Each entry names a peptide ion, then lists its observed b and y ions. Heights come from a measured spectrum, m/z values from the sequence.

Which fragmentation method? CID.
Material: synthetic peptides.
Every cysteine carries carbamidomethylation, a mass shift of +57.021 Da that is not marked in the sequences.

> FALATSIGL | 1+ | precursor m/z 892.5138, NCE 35
389.239 5 y4
490.287 15 y5
504.282 15 b5
561.324 13 y6
591.314 31 b6
674.408 18 y7
704.398 100 b7
745.445 8 y8
761.419 64 b8

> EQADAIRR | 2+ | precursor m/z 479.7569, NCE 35
175.119 76 y1
258.108 94 b2
315.688 24 y5^2+
329.146 12 b3
351.206 18 y6^2+
415.236 71 y7^2+
444.304 53 y3
515.341 100 y4
628.294 18 b6
630.368 18 y5
701.405 18 y6
784.395 65 b7

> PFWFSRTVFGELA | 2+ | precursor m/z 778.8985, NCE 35
389.203 1 y4
431.208 2 b3
446.748 4 y8^2+
490.264 1 y9^2+
511.266 3 b8^2+
536.271 7 y5
563.798 2 y10^2+
578.276 4 b4
584.801 7 b9^2+
613.311 2 b10^2+
635.340 4 y6
656.838 5 y11^2+
665.308 8 b5
677.833 64 b11^2+
730.372 5 y12^2+
734.375 100 b12^2+
736.388 22 y7
821.409 4 b6
892.489 1 y8
922.457 4 b7
979.521 4 y9
1021.525 15 b8
1126.589 6 y10
1168.594 13 b9
1225.615 2 b10
1312.668 3 y11
1354.658 5 b11

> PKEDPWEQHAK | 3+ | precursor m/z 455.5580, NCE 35
218.150 2 y2
226.155 5 b2
235.616 2 b4^2+
284.142 4 b5^2+
355.209 4 y3
377.182 9 b6^2+
399.698 1 y6^2+
441.703 6 b7^2+
448.225 100 y7^2+
470.225 35 b4
483.267 5 y4
505.738 2 y8^2+
570.259 7 y9^2+
574.262 3 b9^2+
609.781 5 b10^2+
612.310 14 y5
634.307 7 y10^2+
798.389 2 y6
895.442 2 y7

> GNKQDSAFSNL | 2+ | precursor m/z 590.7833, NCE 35
246.145 13 y2
300.167 4 b3
315.646 9 b6^2+
333.177 39 y3
351.164 2 b7^2+
424.698 6 b8^2+
428.225 14 b4
468.215 8 b9^2+
480.245 62 y4
505.251 9 y9^2+
525.236 92 b10^2+
543.252 44 b5
551.282 25 y5
562.273 27 y10^2+
630.284 25 b6
638.314 26 y6
701.321 49 b7
753.341 16 y7
848.390 100 b8
881.400 15 y8
935.422 30 b9
1009.495 9 y9
1049.465 6 b10

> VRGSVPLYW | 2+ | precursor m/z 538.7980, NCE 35
205.097 36 y1
368.160 32 y2
436.753 43 b8^2+
499.299 53 b5
578.297 45 y4
596.352 1 b6
709.436 35 b7
872.499 100 b8

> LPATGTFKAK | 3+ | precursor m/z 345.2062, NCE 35
173.626 1 y3^2+
211.144 4 b2
376.719 2 y7^2+
412.237 37 y8^2+
460.764 100 y9^2+
651.382 1 y6

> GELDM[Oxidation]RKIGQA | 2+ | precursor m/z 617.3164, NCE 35
410.229 69 y7^2+
415.182 8 b4
467.742 8 y8^2+
480.253 31 b8^2+
516.314 15 y5
524.284 100 y9^2+
572.793 31 b10^2+
819.451 8 y7
846.414 15 b7
959.498 15 b8
1016.519 8 b9

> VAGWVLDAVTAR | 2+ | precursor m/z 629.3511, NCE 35
228.134 2 b3
246.156 3 y2
347.204 20 y3
414.214 36 b4
446.272 14 y4
513.282 28 b5
515.788 3 y9^2+
517.309 21 y5
544.298 7 y10^2+
579.817 4 y11^2+
632.336 2 y6
741.393 8 b7
745.420 100 y7
812.430 8 b8
844.489 91 y8
911.499 13 b9
1012.546 2 b10
1030.568 4 y9
1083.583 1 b11
1087.589 19 y10
1158.627 1 y11

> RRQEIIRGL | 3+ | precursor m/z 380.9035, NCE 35
157.108 12 b2^2+
221.138 19 b3^2+
285.659 75 b4^2+
313.210 12 b2
345.224 31 y3
398.743 25 b6^2+
458.309 100 y4
571.393 50 y5
700.435 12 y6

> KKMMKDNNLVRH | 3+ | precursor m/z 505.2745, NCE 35
156.077 4 y1
257.197 2 b2
262.669 1 y4^2+
312.178 3 y2
376.712 8 y6^2+
381.704 2 b6^2+
388.238 2 b3
411.246 16 y3
434.225 10 y7^2+
438.725 3 b7^2+
495.747 26 b8^2+
498.273 6 y8^2+
519.278 2 b4
524.330 4 y4
552.289 12 b9^2+
563.793 7 y9^2+
629.313 38 y10^2+
638.373 3 y5
647.373 2 b5
679.873 12 b11^2+
693.361 100 y11^2+
752.416 4 y6
762.400 2 b6
867.443 2 y7

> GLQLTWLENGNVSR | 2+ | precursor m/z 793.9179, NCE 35
262.151 26 y2
299.171 16 b3
361.219 12 y3
412.255 11 b4
475.262 15 y4
513.303 30 b5
532.284 36 y5
644.836 2 y11^2+
646.327 62 y6
699.382 38 b6
708.865 22 y12^2+
765.407 3 y13^2+
775.369 100 y7
812.466 33 b7
888.453 83 y8
941.509 36 b8
1055.552 14 b9
1074.533 83 y9
1112.573 9 b10
1175.580 42 y10
1226.616 8 b11
1288.664 15 y11
1325.685 38 b12
1412.717 6 b13